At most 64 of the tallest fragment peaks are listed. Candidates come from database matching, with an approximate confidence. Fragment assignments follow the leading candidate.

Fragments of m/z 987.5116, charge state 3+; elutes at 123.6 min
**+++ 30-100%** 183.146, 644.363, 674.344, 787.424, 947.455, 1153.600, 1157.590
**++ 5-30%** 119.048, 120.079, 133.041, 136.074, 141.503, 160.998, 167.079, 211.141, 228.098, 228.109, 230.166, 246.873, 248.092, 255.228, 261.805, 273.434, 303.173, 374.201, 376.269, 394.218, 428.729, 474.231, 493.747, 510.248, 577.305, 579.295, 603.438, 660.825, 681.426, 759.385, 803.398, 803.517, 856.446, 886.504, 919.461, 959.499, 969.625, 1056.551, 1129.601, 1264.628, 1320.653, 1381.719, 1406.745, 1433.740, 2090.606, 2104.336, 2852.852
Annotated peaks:
| m/z | ion |
|---|---|
| 303.17 | y2 +QR |
| 644.36 | y5 +VLE |
| 759.39 | y6 +D |
| 959.50 | y8 +SL |
| 1056.55 | y9 +P |
| 1153.60 | y10 +P |
| 577.31 | y10(2+) |
| 674.34 | b3 +[+229.1629]-K[+100.0160]TD |
| 787.42 | b4 +L |
| 394.22 | b4(2+) |
| 947.46 | b5 +C[+57.0215] |
| 474.23 | b5(2+) |
| 1157.59 | b7 +PI |
| 579.30 | b7(2+) |
| 1320.65 | b8 +Y |
| 660.83 | b8(2+) |
| 1433.74 | b9 +I |
| 1264.63 | y11-17 |
| 919.46 | a5 |
| 1129.60 | a7 |
| 183.15 | internal PI-28 |
| 211.14 | internal PI |
| 374.20 | internal PIY |
| 510.25 | internal PPSLD |
| 120.08 | imm. F |
| 133.04 | imm. C(cam) |
| 136.07 | imm. Y |
| 230.17 | intact tag |
Call: [+229.1629]-K[+100.0160]TDLC[+57.0215]PIYIFVQPPSLDVLEQR, probability 90%
Theoretical neutral mass: 2959.5568 Da
Precursor error: -14.8 ppm
Matched intensity: 73%
Protein match: Guanylate kinase (Guk1, Q64520)
Organism: Mus musculus

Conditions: Sampled organism(s): Mus musculus. Experimental condition: run type: fraction series; material: striatum; mixed conditions: vehicle + L-dopa and sitagliptin + L-dopa; fraction: fraction 07. Protease for the digest: trypsin. Fragmentation was carried out by HCD, with Orbitrap Exploris 240 as the instrument.